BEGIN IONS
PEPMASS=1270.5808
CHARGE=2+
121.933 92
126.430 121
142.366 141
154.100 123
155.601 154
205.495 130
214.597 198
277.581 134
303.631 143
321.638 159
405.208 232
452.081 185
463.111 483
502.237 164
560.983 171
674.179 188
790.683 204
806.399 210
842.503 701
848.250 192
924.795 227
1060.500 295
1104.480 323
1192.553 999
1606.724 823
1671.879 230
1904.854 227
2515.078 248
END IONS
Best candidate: IWENYVEGEEVSNGNTNTVETR
Chance of being right: 0.60
Lower-ranked matches: none found
Fragment annotation: 1192.553 [y11]; 1606.724 [b14]; 405.208 [y3]

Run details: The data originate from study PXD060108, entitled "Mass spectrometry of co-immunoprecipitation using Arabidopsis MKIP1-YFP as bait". The sample was prepared from Arabidopsis thaliana. Enzymatic digestion was performed using trypsin. Tandem mass spectra were obtained on Q Exactive. Processing: isotope clusters collapsed and converted to charge 1; other peaks left as measured.